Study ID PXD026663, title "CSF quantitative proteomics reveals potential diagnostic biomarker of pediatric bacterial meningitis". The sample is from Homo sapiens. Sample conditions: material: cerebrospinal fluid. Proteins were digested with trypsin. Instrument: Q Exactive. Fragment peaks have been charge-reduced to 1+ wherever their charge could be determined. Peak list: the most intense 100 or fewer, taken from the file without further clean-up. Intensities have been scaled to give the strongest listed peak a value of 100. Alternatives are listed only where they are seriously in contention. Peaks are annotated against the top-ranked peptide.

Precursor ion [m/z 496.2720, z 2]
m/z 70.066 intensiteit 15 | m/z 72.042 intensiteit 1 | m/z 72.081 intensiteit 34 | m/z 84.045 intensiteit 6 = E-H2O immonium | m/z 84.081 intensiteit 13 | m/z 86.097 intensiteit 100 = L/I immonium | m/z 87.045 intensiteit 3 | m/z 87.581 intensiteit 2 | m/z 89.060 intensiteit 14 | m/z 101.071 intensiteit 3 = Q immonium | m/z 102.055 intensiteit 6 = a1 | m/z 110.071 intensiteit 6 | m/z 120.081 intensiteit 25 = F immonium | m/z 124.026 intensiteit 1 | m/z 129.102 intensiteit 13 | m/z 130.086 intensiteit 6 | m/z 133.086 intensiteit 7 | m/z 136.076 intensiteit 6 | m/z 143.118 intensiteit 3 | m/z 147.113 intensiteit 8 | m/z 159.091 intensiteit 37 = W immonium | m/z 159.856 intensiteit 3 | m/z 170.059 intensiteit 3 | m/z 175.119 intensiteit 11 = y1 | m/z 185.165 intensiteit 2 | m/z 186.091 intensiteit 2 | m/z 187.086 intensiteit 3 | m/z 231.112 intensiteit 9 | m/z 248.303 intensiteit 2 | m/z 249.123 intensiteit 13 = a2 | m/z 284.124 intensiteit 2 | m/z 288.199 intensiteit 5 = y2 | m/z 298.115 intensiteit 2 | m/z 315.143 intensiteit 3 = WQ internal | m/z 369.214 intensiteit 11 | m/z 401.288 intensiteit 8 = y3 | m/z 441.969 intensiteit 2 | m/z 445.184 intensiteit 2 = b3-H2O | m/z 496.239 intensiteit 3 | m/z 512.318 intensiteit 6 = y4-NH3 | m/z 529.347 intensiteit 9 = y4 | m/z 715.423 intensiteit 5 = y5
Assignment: EFWQLLR, probable
Modifications: none; Formula: C48H70N12O11; Precursor mass error: +0.8 ppm; Explained intensity: 58%; Backbone bonds with an ion: 5 of 6; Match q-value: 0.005; Protein: Transcobalamin-2 (TCN2, P20062); Location: 393-399; Measured neutral mass: 990.529 Da